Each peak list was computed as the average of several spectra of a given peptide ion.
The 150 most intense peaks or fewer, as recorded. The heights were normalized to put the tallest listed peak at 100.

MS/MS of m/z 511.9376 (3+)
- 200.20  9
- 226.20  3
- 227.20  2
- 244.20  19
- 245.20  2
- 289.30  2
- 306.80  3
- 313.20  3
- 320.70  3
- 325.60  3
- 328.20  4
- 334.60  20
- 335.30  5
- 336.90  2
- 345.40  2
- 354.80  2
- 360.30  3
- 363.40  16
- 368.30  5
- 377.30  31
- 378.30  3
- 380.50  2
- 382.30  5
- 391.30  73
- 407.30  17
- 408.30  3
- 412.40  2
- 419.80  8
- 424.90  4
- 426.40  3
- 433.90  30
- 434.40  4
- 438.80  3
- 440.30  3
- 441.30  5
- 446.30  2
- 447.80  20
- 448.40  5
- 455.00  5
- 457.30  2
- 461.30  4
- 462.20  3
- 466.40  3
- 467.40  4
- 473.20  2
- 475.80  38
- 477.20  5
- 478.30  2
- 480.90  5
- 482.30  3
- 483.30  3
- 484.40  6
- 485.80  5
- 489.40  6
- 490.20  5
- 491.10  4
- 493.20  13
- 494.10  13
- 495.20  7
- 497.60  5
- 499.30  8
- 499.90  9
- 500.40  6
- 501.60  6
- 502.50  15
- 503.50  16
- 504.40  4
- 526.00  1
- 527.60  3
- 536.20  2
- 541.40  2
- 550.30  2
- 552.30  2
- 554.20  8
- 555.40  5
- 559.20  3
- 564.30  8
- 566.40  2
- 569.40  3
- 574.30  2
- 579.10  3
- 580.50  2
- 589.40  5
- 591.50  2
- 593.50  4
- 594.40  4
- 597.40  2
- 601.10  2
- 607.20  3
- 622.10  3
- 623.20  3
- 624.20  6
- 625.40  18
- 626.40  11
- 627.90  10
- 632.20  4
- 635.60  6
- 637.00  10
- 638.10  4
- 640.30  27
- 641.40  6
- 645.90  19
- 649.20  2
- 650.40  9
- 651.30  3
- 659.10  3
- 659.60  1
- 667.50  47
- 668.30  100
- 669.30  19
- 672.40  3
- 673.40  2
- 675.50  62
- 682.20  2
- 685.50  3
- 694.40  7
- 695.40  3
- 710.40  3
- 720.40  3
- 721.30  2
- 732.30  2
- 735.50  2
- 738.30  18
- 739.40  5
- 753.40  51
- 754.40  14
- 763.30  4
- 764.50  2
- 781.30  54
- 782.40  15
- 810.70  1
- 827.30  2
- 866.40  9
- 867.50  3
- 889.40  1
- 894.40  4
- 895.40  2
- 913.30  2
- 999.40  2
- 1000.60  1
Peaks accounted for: {"200.20": "b_2+", "244.20": "y_2+", "334.60": "y_5++", "377.30": "b_7++", "391.30": "y_6++", "407.30": "y_3+", "408.30": "y_3+ 13C", "433.90": "b_8++", "447.80": "y_7++", "564.30": "b_10++", "637.00": "b_11-H2O++", "640.30": "b_6+", "641.40": "b_6+ 13C", "645.90": "b_11++", "667.50": "y_11++", "668.30": "y_5+", "669.30": "y_5+ 13C", "753.40": "b_7+", "754.40": "b_7+ 13C", "781.30": "y_6+", "782.40": "y_6+ 13C", "866.40": "b_8+", "867.50": "b_8+ 13C", "894.40": "y_7+", "895.40": "y_7+ 13C"}
Candidates, best first:
1) AKPDDLLIC(cam)TYPK | 0.99
Elemental formula: C69H112N16O21S
Share of listed intensity explained: 51%
Cleavages seen: 6 of 12

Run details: The sample originates from Rattus norvegicus. Which fragmentation method? CID. Fragment m/z values are accurate only to about 0.5.